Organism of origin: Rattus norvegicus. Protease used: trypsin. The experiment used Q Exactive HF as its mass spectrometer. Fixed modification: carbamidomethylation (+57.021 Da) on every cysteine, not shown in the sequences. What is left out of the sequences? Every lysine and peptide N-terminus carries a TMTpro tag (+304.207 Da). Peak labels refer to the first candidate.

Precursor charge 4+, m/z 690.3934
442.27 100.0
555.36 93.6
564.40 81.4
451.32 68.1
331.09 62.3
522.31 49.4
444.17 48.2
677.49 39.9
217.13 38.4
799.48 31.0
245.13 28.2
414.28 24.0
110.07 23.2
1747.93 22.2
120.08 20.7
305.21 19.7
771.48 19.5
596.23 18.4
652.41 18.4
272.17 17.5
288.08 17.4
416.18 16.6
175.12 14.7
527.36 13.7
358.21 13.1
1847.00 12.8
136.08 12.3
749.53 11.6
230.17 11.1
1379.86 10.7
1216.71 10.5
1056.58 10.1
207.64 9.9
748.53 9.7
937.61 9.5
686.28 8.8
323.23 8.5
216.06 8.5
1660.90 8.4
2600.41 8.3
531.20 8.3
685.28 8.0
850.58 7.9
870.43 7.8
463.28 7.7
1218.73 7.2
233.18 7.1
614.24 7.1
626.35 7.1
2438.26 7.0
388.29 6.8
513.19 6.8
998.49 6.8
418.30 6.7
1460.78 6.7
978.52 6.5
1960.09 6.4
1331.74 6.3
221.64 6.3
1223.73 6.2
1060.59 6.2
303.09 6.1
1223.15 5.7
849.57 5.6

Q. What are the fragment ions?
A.
y1 +R 175.12
y2 +P 272.17
y4 +HI 522.31
y7 +FKD 1216.71
y8 +D 1331.74
y9 +E 1460.78
y11 +SI 1660.90
y12 +S 1747.93
y13 +V 1847.00
y14 +L 1960.09
b1 +H 442.27
b1²⁺ 221.64
b2 +I 555.36
b3 +P 652.41
b4 +F 799.48
a1 414.28
a2 527.36
a4 771.48
IPF internal 358.21
imm H 110.07
imm F 120.08
intact tag 305.21

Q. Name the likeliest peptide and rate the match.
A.
1) HIPFLVSSIEDFKDHIPR	99%

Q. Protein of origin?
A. Nck-associated protein 1 (Nckap1, P55161), residues 931 to 948.

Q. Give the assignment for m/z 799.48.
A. m/z 799.48 is due to b4, that is, the first 4 residues (HIPF), charge 1+.

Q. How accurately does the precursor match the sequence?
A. Computed m/z 690.3939, giving -0.7 ppm error.